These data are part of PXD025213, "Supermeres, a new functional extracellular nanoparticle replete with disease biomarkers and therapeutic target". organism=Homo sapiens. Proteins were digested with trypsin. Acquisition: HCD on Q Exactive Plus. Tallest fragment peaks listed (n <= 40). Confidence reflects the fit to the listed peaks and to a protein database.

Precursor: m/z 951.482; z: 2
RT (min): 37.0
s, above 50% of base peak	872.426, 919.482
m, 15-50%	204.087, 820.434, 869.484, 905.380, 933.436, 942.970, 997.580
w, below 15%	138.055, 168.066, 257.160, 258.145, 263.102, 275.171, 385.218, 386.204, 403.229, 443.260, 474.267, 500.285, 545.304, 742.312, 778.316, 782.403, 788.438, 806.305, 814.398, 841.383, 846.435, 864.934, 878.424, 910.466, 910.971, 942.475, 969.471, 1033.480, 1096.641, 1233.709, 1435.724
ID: FDATSM(ox)HVKPQVAAQQK, almost certain
Matched intensity: 71%
Backbone bonds with an ion: 10 of 16
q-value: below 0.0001
Protein match: Villin-1 (VIL1, P09327)
Measured neutral mass: 1900.949 Da
Residues whose order the peaks leave open: F1-D2, A3-M6, P10-V12
Identified fragments: 919.482 -> p-CH4SO²⁺ | 869.484 -> y8 | 997.580 -> y9 | 820.434 -> y15²⁺ | 905.380 -> b8 | 942.970 -> p-NH3²⁺ | 545.304 -> y5 | 474.267 -> y4 | 1033.480 -> b9 | 788.438 -> y15-CH4SO²⁺ | 841.383 -> b8-CH4SO | 275.171 -> y2 | 258.145 -> y2-NH3 | 942.475 -> p-H2O²⁺ | 1096.641 -> y10 | 1233.709 -> y11 | 806.305 -> b7 | 403.229 -> y3 | 386.204 -> y3-NH3 | 878.424 -> b16²⁺ | 969.471 -> b9-CH4SO | 814.398 -> b15²⁺ | 257.160 -> y2-H2O | 1435.724 -> b14-CH4SO | 263.102 -> b2 | 385.218 -> y3-H2O | 742.312 -> b7-CH4SO | 778.316 -> a7